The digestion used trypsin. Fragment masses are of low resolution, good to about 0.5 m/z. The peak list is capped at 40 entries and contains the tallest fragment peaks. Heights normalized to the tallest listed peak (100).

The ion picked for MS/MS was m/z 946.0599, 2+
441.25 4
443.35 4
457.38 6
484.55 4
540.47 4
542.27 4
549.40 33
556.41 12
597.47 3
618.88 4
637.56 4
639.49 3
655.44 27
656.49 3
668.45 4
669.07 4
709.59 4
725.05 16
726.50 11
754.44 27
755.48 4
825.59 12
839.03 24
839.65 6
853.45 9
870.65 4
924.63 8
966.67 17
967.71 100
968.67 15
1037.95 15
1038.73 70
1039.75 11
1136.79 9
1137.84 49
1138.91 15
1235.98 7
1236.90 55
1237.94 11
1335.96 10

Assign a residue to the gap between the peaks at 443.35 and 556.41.
A gap of 113.06 fits leucine or isoleucine (L/I), residue mass 113.08.

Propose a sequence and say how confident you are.
- VDLDLVVVAPNAK(+8.01)PPVAR(+10.01): 0.99

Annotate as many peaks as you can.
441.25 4 ?
443.35 4 b4
457.38 6 ?
484.55 4 y9^2+
540.47 4 ?
542.27 4 ?
549.40 33 y5
556.41 12 b5
597.47 3 ?
618.88 4 y12^2+
637.56 4 b6-18
639.49 3 ?
655.44 27 b6
656.49 3 b6 iso1
668.45 4 ?
669.07 4 ?
709.59 4 ?
725.05 16 y14^2+
726.50 11 a7
754.44 27 b7
755.48 4 b7 iso1
825.59 12 a8
839.03 24 y16^2+
839.65 6 ?
853.45 9 ?
870.65 4 y8
924.63 8 b9
966.67 17 ?
967.71 100 y9
968.67 15 y9 iso1
1037.95 15 ?
1038.73 70 y10
1039.75 11 y10 iso1
1136.79 9 ?
1137.84 49 y11
1138.91 15 y11 iso1
1235.98 7 ?
1236.90 55 y12
1237.94 11 y12 iso1
1335.96 10 y13

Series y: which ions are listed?
y5, y8, y9, y10, y11, y12, y13, y14 and y16.